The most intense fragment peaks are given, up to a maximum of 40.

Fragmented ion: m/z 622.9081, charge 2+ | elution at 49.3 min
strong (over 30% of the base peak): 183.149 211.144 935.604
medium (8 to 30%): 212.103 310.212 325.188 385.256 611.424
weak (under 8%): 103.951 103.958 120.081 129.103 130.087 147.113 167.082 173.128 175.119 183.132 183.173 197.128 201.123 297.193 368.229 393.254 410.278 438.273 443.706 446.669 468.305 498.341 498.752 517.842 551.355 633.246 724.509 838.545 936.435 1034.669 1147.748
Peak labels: 175.12 y1 | 385.26 y3 | 498.34 y4 | 611.42 y5 | 724.51 y6 | 838.55 y7 | 935.60 y8 | 468.31 y8++ | 1034.67 y9 | 517.84 y9++ | 1147.75 y10 | 211.14 b2 | 310.21 b3 | 368.23 y3-NH3 | 183.15 a2 | 197.13 internal VP | 212.10 internal PN | 325.19 internal PNI | 438.27 internal PNII | 551.36 internal PNIII
Plausible peptides:
#1 PLVPNIIIPIR - 99%
Monoisotopic mass: 1243.8016 Da; Share of listed intensity explained: 91%; Bond coverage: 9 of 10; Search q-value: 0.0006; Taxon: Salmo salar; Precursor neutral mass: 1243.802 Da; Residues whose order the peaks leave open: P9-I10

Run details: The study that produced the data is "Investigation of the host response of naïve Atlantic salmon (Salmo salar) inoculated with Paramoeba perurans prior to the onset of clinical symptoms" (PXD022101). The sample originates from Salmo salar. Enzymatic digestion was performed using trypsin. Instrument: Q Exactive; fragmentation: HCD.